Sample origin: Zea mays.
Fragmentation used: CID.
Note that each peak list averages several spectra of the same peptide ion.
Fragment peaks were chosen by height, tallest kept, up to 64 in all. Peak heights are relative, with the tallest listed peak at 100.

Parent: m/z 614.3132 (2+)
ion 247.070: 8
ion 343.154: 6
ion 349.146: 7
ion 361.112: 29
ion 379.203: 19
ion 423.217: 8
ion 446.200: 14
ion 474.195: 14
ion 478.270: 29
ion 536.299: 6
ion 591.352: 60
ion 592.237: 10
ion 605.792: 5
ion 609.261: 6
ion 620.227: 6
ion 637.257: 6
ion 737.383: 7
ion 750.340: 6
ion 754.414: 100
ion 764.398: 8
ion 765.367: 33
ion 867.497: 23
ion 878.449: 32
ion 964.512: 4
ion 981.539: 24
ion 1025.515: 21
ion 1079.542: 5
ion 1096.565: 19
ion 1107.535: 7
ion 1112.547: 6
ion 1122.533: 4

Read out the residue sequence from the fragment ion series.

The precursor, m/z 614.3132 with charge state 2+, has neutral mass 1226.612 Da.

y ladder as read from the C-terminus, with water plus a proton (19.018) as the base:
y? 379.203: +360.185 = an unassigned stretch
y? 478.270: +99.067 = V
y? 591.352: +113.082 = L/I
y? 754.414: +163.062 = Y
y? 867.497: +113.083 = L/I
y? 981.539: +114.042 = N
y? 1096.565: +115.026 = D
How far from the last y ion to MH+? 131.05 = M

For the b series, read from the N-terminus and start from a proton (1.007):
b2 247.070: +246.063 = maybe D + M; order not shown
b3 361.112: +114.042 = N
b4 474.195: +113.083 = L/I
b5 637.257: +163.062 = Y
b6 750.340: +113.083 = L/I

These steps get as far as MDNLYLV(360.185 Da), leaving the gaps open. Read L as L or I.

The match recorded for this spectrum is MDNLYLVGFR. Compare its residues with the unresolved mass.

360.185 = GFR (calculated 360.191)
The whole peptide comes to 1226.612 Da, against 1226.612 measured.

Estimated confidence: 0.99
Fragment ions:
379.203 y3 +GFR
478.270 y4 +V
591.352 y5 +L
754.414 y6 +Y
867.497 y7 +L
981.539 y8 +N
1096.565 y9 +D
247.070 b2 +MD
361.112 b3 +N
474.195 b4 +L
637.257 b5 +Y
750.340 b6 +L
737.383 y6-17
964.512 y8-17
1079.542 y9-17
620.227 b5-17
446.200 a4
609.261 a5
605.792 prec-17^2
343.154 internal DNL